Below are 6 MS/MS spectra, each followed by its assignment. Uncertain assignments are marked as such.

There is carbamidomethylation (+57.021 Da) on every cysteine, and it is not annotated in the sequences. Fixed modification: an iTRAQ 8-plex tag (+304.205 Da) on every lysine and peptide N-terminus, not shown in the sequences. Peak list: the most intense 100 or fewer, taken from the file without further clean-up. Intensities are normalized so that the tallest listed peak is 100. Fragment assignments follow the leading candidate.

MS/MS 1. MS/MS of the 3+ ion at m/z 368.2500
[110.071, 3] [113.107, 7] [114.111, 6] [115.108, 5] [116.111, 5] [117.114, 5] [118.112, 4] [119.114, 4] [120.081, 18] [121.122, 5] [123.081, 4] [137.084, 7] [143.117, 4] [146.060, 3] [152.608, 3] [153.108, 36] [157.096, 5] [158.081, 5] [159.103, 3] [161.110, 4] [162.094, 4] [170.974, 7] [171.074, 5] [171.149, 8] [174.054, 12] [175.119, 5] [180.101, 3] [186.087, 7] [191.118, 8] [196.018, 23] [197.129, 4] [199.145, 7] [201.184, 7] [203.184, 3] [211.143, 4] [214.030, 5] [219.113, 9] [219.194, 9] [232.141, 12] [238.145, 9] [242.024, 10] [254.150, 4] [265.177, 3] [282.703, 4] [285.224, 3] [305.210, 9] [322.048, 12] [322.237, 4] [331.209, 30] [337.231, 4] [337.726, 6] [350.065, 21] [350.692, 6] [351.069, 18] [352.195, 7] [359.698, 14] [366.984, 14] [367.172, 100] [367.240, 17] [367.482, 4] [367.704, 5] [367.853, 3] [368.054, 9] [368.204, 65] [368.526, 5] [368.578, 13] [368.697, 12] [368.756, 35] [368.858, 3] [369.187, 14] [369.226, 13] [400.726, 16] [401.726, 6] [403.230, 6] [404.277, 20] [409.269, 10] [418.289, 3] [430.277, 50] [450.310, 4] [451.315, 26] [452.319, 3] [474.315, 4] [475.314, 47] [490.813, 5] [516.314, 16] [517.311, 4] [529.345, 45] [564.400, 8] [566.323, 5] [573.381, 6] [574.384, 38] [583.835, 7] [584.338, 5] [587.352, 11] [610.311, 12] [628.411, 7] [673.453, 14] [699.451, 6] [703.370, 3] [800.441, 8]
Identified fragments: y1 +R at 175.12, y2 +G at 232.14, y3 +V at 331.21, y4 +V at 430.28, y5 +V at 529.35, y5(2+) at 265.18, y6 +V at 628.41, y7 +A at 699.45, b1 +V at 404.28, b2 +A at 475.31, b3 +V at 574.38, b4 +V at 673.45, tag ion at 305.21, reporter at 113.11, reporter at 114.11, reporter at 115.11, reporter at 116.11, reporter at 117.11, reporter at 118.11, reporter at 119.11, reporter at 121.12
Suggested sequence: VAVVVVGR
Confidence: 90%
Intensity explained: 29%

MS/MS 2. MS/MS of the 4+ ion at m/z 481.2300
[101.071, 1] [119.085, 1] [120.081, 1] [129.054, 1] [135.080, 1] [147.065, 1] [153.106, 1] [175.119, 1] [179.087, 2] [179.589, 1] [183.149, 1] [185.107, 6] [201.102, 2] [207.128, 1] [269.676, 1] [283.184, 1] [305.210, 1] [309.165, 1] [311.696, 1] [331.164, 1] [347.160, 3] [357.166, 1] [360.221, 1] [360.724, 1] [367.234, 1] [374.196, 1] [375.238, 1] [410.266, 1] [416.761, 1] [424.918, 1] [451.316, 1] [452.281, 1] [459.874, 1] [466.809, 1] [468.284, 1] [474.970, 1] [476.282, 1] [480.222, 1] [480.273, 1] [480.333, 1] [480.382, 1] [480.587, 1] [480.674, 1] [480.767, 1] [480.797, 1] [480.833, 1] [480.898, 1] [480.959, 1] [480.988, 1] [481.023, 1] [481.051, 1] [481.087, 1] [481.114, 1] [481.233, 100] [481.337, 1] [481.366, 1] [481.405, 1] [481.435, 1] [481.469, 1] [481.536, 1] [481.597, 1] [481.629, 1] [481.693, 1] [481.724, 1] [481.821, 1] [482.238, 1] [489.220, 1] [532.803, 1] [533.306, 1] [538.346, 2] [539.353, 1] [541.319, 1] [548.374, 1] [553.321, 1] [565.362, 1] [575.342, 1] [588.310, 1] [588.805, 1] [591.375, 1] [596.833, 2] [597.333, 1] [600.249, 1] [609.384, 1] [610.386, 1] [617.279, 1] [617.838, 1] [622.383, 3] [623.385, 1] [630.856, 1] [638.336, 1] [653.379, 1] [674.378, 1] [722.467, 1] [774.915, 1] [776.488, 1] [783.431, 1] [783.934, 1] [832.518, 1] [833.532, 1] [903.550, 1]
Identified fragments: none made
Suggested sequence: unassigned

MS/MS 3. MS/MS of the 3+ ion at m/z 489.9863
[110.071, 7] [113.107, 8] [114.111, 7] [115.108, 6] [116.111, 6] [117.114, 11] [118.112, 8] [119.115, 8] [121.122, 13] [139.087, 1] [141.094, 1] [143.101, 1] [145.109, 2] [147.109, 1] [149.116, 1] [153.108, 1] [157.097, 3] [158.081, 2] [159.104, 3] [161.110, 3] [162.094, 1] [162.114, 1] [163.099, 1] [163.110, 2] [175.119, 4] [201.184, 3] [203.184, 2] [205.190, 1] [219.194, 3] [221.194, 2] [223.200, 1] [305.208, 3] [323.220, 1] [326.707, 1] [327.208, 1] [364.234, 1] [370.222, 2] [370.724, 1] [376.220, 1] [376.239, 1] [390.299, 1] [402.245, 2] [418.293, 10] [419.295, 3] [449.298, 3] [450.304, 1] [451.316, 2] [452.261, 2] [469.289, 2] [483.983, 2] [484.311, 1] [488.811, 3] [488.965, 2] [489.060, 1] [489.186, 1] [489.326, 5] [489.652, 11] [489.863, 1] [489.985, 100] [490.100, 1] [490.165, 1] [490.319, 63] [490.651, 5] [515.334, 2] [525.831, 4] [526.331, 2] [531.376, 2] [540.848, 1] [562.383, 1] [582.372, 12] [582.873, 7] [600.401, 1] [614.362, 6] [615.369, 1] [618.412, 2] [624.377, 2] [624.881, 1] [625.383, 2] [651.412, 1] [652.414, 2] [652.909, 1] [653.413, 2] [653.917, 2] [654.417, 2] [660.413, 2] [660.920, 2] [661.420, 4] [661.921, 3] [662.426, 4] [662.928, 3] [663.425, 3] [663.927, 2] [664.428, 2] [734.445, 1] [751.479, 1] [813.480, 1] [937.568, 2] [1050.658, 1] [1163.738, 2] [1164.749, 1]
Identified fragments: y1 +R at 175.12, y4 +GSK at 751.48, y4(2+) at 376.24, y6 +SV at 937.57, y6(2+) at 469.29, y7 +L at 1050.66, y7(2+) at 525.83, b1 +L at 418.29, b2 +L at 531.38, b3 +S at 618.41, y4-NH3 at 734.45, b3-H2O at 600.40, a1 at 390.30, parent-H2O(3+) at 483.98, parent-NH3(3+) at 484.31, parent(3+) at 489.99, reporter at 113.11, reporter at 114.11, reporter at 115.11, reporter at 116.11, reporter at 117.11, reporter at 118.11, reporter at 119.12, reporter at 121.12, b1 isotope at 419.30, parent(3+) isotope at 490.32, parent(3+) 2nd isotope at 490.65, y7(2+) isotope at 526.33
Suggested sequence: LLSVGSKR
Confidence: 50%
Runners-up: none of these (confidence 50%)

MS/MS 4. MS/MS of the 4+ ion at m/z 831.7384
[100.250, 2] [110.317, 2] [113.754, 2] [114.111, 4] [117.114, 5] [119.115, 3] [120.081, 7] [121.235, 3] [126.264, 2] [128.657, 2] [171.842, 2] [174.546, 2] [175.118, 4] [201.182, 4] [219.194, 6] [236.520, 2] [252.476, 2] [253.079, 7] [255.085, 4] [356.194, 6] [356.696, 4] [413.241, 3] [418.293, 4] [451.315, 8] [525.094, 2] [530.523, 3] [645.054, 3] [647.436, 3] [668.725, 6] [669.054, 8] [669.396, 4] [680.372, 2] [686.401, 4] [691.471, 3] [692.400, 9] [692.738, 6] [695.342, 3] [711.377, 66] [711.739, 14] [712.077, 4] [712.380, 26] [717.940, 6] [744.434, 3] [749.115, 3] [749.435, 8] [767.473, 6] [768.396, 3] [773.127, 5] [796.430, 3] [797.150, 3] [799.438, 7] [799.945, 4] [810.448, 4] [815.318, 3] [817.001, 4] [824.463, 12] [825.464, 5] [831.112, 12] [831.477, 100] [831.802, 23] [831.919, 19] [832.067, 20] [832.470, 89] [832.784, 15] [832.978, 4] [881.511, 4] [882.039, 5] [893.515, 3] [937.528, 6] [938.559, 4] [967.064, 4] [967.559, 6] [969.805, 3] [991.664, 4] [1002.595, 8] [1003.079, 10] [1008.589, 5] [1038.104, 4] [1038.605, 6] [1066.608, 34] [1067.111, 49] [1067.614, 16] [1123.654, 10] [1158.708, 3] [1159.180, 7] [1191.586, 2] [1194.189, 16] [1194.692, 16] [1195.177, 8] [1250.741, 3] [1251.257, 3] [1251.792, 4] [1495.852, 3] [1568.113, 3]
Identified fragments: y1 +R at 175.12, y7 at 711.38, y7(2+) at 356.19, y8 +L at 824.46, y9 +L at 937.53, y10 +A at 1008.59, b1 +L at 418.29, b7(2+) at 717.94, b8(2+) +V at 767.47, b9(2+) +V at 817.00, b12(2+) +EGG at 938.56, b13(2+) +G at 967.06, b14(2+) +A at 1002.60, b15(2+) +A at 1038.10, b16(2+) +G at 1066.61, b19(2+) +LAA at 1194.19, b20(2+) +L at 1250.74, y17-H2O(2+) at 744.43, reporter at 114.11, reporter at 117.11, reporter at 119.12, y7(2+) isotope at 356.70, y7 isotope at 712.38, y8 isotope at 825.46, b13(2+) isotope at 967.56, b15(2+) isotope at 1038.61, b16(2+) isotope at 1067.11, b16(2+) 2nd isotope at 1067.61, b19(2+) isotope at 1194.69
Suggested sequence: LLENEKVVVEGGGAAGLAALLPGGPLDR
Confidence: 98%
Intensity explained: 38%

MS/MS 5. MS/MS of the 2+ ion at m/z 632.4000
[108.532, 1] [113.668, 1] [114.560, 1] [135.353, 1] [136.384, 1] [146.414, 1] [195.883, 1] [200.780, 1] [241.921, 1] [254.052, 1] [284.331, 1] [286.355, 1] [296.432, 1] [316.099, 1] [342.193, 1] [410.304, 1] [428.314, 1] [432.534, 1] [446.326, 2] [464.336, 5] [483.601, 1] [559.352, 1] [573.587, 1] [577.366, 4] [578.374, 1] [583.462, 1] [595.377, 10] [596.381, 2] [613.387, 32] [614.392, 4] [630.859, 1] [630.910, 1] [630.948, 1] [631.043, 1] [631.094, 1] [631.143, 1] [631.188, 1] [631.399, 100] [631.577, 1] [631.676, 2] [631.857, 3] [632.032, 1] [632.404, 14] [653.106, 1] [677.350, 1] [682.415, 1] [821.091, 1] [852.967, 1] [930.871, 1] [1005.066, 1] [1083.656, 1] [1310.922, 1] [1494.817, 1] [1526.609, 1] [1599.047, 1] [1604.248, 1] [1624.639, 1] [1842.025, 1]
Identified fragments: none made
Suggested sequence: unassigned

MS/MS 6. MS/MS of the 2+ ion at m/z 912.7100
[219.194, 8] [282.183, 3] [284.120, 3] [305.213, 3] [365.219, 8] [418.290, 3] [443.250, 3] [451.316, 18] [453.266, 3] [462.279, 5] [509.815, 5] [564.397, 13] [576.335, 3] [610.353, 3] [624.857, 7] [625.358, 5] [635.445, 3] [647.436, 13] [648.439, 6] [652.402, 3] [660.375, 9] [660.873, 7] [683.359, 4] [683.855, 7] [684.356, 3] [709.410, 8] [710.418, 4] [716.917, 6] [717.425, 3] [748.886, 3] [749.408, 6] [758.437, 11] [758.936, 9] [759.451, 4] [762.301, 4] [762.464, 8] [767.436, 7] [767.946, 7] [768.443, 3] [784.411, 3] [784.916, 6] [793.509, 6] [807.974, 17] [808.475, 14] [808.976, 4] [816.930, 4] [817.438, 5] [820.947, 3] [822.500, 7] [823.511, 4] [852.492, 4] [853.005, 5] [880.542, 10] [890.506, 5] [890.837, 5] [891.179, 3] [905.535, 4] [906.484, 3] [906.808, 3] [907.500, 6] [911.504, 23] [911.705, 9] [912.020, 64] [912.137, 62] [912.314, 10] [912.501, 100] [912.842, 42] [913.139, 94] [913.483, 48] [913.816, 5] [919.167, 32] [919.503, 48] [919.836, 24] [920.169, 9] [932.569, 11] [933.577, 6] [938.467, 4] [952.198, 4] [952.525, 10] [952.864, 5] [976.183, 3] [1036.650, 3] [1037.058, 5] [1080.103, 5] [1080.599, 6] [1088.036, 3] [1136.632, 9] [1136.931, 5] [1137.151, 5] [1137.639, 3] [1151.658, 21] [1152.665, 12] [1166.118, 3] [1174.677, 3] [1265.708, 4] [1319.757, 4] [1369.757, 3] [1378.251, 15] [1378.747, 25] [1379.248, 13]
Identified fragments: none made
Suggested sequence: no peptide assigned

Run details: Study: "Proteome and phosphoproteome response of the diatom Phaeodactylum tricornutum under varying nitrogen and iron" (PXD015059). The origin of the sample is Phaeodactylum tricornutum. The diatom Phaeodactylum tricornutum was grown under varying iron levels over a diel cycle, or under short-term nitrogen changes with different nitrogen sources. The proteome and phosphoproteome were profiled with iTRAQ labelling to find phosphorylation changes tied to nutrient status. Proteolytic enzyme: trypsin. Instrument = LTQ Orbitrap Velos.